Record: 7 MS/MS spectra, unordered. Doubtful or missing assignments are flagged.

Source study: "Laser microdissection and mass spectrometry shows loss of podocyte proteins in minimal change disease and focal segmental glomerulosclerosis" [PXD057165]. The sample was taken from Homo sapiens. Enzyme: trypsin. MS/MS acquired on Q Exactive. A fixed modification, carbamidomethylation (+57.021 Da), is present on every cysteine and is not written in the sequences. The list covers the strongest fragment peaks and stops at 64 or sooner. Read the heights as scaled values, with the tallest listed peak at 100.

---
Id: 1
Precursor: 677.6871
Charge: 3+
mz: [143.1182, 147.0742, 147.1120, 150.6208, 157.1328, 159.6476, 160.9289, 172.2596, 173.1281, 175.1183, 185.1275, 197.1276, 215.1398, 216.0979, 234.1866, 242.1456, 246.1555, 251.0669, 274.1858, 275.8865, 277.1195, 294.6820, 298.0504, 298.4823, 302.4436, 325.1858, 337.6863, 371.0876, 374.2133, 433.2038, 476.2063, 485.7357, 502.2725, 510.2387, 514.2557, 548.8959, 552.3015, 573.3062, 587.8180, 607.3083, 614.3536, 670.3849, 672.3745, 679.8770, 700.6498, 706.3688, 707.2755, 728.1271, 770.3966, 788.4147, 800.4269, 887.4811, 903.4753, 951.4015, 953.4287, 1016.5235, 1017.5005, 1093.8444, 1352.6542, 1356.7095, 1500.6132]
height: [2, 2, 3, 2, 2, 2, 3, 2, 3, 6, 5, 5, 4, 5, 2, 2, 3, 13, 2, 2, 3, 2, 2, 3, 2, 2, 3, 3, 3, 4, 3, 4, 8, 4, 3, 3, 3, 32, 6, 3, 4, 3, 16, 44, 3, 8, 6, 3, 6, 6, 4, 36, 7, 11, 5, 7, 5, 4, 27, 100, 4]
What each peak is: 175.1183 y1, 246.1555 y2, 374.2133 y3, 502.2725 y4, 573.3062 y5, 607.3083 b12-H2O²⁺, 614.3536 b6, 672.3745 y6, 770.3966 b8-H2O, 788.4147 b8, 800.4269 y7, 887.4811 b9, 1016.5235 y9
Top candidate: TAK[Methyl]DALSSVQESQVAQQAR
ID confidence: 0.70
Other possibilities: TAKD[Methyl]ALSSVQESQVAQQAR (0.10)
Same sequence; the site is what is uncertain.
From protein: Apolipoprotein C-III (APOC3, P02656)
Residues: 42-60
Protein's organism: Homo sapiens

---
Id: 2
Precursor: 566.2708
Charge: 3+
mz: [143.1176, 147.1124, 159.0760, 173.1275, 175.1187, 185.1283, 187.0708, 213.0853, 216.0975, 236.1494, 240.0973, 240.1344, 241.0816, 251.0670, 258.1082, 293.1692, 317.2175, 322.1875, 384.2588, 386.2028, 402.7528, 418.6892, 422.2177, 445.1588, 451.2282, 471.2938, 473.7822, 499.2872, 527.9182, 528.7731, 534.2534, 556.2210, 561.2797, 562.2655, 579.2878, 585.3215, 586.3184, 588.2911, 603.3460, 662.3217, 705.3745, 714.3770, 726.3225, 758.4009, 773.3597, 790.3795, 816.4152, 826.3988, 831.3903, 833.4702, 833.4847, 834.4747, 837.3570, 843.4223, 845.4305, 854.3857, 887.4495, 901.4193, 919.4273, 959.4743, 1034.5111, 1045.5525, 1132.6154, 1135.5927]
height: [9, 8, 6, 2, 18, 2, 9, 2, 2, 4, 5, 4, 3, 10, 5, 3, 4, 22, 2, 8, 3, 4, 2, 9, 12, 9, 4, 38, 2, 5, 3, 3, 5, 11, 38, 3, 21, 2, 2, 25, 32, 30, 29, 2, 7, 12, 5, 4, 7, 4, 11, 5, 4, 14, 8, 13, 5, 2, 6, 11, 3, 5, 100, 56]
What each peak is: 159.0760 a2, 175.1187 y1, 187.0708 b2, 216.0975 SQ internal, 240.0973 QE-H2O internal, 258.1082 QE internal, 322.1875 y2, 384.2588 AK[Methyl]GI internal, 386.2028 b4, 418.6892 y6-H2O²⁺, 422.2177 b8²⁺, 451.2282 y3, 471.2938 a5, 499.2872 b5, 561.2797 y4-H2O, 562.2655 y4-NH3, 579.2878 y4, 586.3184 b6, 662.3217 y5-CH4SO, 714.3770 b7, 726.3225 y5, 790.3795 y6-CH4SO, 826.3988 b8-NH3, 837.3570 y6-NH3, 843.4223 b8, 854.3857 y6, 919.4273 y7-CH4SO
Top candidate: DAK[Methyl]GISQEQM[Oxidation]QEFR
ID confidence: 0.85
Bonds covered: 11 of 13
From protein: Alpha-actinin-4 (ACTN4, O43707)
Residues: 758-771
Protein's organism: Homo sapiens

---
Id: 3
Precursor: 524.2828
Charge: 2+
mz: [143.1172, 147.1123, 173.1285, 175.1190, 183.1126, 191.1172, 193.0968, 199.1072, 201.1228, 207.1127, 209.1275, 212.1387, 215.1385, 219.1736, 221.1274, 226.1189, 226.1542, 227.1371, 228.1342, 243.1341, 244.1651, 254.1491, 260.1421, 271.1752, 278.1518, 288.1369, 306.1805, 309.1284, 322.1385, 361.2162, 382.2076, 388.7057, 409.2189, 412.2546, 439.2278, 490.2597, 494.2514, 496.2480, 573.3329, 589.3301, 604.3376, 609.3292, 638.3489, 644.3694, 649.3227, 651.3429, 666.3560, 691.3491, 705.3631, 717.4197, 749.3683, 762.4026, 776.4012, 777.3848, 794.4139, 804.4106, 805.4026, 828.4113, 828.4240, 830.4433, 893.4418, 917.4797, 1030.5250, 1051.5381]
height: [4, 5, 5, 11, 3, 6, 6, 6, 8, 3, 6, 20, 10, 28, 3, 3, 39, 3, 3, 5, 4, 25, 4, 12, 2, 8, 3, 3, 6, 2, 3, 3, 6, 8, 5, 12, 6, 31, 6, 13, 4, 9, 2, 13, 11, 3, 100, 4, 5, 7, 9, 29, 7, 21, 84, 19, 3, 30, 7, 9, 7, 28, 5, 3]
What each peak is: 173.1285 IS-CO internal, 175.1190 y1, 183.1126 IS-H2O internal, 201.1228 IS internal, 226.1542 a2, 254.1491 b2, 322.1385 SSF internal, 382.2076 b3, 388.7057 y7-H2O²⁺, 409.2189 y3, 412.2546 LQGI internal, 439.2278 b4, 496.2480 y4, 609.3292 y5, 649.3227 y6-NH3, 666.3560 y6, 776.4012 y7-H2O, 777.3848 y7-NH3, 794.4139 y7
Top candidate: [Delta:H(2)C(2)]-NLQGISSFR
ID confidence: 0.85
Bonds covered: 6 of 8
From protein: Collagen alpha-2(VI) chain (COL6A2, P12110)
Residues: 121-129
Protein's organism: Homo sapiens

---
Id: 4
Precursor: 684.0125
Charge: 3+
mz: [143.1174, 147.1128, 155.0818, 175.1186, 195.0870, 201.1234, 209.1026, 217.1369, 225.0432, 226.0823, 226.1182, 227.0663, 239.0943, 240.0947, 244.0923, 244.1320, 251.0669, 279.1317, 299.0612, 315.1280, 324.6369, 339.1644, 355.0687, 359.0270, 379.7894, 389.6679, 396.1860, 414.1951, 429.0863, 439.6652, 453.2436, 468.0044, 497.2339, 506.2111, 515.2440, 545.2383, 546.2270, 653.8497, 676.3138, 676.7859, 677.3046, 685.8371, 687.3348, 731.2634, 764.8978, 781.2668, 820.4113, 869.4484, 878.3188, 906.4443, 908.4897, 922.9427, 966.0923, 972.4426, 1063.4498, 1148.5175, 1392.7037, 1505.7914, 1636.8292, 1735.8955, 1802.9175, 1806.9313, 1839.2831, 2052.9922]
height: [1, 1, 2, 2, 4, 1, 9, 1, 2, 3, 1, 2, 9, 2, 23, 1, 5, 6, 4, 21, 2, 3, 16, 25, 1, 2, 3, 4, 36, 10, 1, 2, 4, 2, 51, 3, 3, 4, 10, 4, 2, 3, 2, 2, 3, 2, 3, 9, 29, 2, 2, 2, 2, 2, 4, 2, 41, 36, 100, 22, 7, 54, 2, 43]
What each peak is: 175.1186 y1, 201.1234 IS internal, 226.0823 b2-H2O, 227.0663 b2-NH3, 244.0923 b2, 315.1280 b3, 396.1860 b4-H2O, 414.1951 b4, 545.2383 b5, 1392.7037 y14, 1505.7914 y15, 1636.8292 y16, 1735.8955 y17, 1806.9313 y18
Top candidate: DQAVMISGESGAGK[Methyl]TEATKR
ID confidence: 0.15
Other possibilities: DQAVMISGESGAGKTEATK[Methyl]R (0.15)
Same sequence; the site is what is uncertain.

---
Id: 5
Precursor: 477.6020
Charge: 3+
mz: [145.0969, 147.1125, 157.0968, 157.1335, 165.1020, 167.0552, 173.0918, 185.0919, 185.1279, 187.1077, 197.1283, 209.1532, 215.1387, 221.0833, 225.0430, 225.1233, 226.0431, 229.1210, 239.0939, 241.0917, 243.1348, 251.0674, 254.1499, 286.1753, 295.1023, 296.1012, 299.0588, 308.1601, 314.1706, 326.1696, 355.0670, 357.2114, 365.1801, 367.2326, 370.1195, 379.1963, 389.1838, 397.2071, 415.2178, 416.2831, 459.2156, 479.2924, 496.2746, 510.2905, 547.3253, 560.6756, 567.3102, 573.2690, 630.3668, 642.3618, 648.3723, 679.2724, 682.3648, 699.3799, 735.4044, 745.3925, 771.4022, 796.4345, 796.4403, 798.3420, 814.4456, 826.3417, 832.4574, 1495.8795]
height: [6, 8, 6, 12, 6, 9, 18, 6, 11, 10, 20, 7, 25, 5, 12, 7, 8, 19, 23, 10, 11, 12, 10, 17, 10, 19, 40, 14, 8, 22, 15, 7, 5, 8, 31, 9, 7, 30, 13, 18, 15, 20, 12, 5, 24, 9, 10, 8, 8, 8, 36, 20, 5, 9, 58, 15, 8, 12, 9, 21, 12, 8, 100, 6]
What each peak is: 147.1125 y1, 215.1387 a2, 225.1233 b2-H2O, 243.1348 b2, 286.1753 ITA internal, 326.1696 b3-H2O, 357.2114 TALA internal, 389.1838 TMK[Formyl] internal, 397.2071 b4-H2O, 415.2178 b4, 416.2831 y3, 510.2905 b5-H2O, 547.3253 y4, 573.2690 PSTMK[Formyl] internal, 630.3668 y5-H2O, 648.3723 y5, 735.4044 y6, 814.4456 y7-H2O, 832.4574 y7
Top candidate: EITALAPSTMK[Formyl]IK
ID confidence: 0.90
Bonds covered: 8 of 12

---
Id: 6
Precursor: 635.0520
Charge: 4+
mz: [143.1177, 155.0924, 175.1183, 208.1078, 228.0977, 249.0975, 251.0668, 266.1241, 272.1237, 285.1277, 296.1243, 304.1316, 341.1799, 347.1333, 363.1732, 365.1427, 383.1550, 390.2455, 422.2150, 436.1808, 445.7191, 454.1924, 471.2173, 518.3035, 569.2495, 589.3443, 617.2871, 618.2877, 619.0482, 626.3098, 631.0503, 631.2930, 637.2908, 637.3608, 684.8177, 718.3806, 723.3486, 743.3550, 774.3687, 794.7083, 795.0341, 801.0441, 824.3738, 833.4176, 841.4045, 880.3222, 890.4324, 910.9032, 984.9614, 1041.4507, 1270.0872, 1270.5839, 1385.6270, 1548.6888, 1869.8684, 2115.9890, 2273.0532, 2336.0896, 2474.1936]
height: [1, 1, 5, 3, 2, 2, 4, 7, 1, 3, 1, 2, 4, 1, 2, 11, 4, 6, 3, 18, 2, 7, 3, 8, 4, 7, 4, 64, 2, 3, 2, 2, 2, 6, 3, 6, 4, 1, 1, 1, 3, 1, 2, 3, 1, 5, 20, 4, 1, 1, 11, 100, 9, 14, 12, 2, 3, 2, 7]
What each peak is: no ion series assigned
Top candidate: no peptide assigned

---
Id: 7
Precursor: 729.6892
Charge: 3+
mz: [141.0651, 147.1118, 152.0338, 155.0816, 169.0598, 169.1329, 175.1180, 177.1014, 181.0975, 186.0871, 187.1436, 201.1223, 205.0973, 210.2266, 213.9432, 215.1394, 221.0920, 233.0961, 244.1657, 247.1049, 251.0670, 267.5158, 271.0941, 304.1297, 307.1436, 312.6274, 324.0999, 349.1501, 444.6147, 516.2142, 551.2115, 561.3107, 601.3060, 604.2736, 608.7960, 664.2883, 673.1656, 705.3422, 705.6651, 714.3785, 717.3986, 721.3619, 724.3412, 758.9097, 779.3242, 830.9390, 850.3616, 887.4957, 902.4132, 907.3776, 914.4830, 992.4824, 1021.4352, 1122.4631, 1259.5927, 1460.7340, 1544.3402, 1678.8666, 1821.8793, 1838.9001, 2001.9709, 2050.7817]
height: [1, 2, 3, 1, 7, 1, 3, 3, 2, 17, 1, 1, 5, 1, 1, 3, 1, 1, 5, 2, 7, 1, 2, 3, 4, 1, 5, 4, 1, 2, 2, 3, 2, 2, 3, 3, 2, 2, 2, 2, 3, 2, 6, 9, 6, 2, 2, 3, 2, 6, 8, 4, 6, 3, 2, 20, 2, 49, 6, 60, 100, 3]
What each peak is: 147.1118 y1, 155.0816 PG internal, 169.0598 b2-NH3, 186.0871 b2, 221.0920 GY internal, 244.1657 y2, 324.0999 YC internal, 349.1501 b3, 561.3107 y5, 717.3986 y6, 830.9390 y14-H2O²⁺, 887.4957 y8, 992.4824 y16-H2O²⁺, 1678.8666 y14, 1821.8793 y15-NH3, 1838.9001 y15, 2001.9709 y16
Top candidate: GQYCYELDEK[Methyl]AVRPGYPK
ID confidence: 0.25
Other possibilities: GQYCYE[Methyl]LDEKAVRPGYPK (0.05); GQYCYELDE[Methyl]KAVRPGYPK (0.05)
Same sequence; the site is what is uncertain.